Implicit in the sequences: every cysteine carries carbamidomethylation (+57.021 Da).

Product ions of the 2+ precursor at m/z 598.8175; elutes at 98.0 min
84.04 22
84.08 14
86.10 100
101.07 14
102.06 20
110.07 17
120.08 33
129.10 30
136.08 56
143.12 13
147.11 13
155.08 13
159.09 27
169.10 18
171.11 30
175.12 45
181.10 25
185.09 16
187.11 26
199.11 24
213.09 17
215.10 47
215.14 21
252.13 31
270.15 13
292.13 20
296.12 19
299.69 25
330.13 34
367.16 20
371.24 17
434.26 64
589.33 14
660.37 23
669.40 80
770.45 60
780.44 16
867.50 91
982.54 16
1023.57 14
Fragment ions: 175.12 = y1 +R | 299.69 = y5^2 | 669.40 = y6 +A | 770.45 = y7 +T | 867.50 = y8 +P | 434.26 = y8^2 | 982.54 = y9 +D | 215.10 = b2 +VN[+0.9840] | 330.13 = b3 +D | 187.11 = a2 | 169.10 = AP internal | 171.11 = PT-CO internal | 181.10 = PT-H2O internal | 185.09 = DP-CO internal | 199.11 = PT internal | 213.09 = DP internal | 252.13 = PTA-H2O internal | 270.15 = PTA internal | 86.10 = imm L/I
ID: VN[+0.9840]DPTAPLNVR
Est. probability: 98%
Modified residues: deamidation on N2 | Calculated monoisotopic mass: 1195.6197 Da | Share of listed intensity explained: 64% | Backbone bonds with an ion: 6 of 10 | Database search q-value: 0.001 | Measured neutral mass: 1195.620 Da | Residues whose order the peaks leave open: V1-N2, P7-V10

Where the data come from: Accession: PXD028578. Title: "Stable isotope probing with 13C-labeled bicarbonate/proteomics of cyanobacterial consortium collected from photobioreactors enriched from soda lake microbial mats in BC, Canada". The sample derives from Phormidium sp. OSCR. Sample details: material: cell pellet; treatment: 13C-bicarbonate (2% 13C); setting: stirred photobioreactor, 16:8 h light:dark. The digesting enzyme was trypsin. Note that the data were acquired on Q Exactive with HCD fragmentation.